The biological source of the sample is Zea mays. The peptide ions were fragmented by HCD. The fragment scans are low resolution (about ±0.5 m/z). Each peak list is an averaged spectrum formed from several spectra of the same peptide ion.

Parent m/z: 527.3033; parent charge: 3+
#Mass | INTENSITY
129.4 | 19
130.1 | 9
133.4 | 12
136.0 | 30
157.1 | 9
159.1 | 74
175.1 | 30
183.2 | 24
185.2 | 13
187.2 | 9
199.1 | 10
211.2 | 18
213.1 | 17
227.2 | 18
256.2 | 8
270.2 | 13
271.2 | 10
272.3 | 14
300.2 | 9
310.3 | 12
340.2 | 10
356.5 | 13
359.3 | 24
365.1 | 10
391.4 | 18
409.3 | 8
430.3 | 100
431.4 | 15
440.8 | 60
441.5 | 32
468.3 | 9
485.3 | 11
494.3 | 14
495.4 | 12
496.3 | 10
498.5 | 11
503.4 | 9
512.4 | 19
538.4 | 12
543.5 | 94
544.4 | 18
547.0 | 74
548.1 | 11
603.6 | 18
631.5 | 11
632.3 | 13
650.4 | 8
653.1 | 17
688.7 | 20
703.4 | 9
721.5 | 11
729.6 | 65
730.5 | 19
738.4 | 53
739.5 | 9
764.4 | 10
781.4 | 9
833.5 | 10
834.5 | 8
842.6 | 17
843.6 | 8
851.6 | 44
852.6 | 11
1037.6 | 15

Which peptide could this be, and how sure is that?
KNPATPELWLAAIR
Estimated confidence: high

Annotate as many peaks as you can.
175.1 is y1; 359.3 is y3; 430.3 is y4; 543.5 is y5; 272.3 is y5^2; 729.6 is y6; 842.6 is y7; 340.2 is b3; 512.4 is b5; 738.4 is b7; 851.6 is b8; 1037.6 is b9; 703.4 is b13^2; 494.3 is b5-H2O; 833.5 is b8-H2O; 159.1 is immonium W; 431.4 is y4+i; 544.4 is y5+i; 730.5 is y6+i; 739.5 is b7+i; 843.6 is y7+i; 852.6 is b8+i

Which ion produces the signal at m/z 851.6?
The peak at m/z 851.6 is the ion b8, which here means the first 8 residues (KNPATPEL), charge 1+.

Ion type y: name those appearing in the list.
y1, y3, y4, y5, y6 and y7.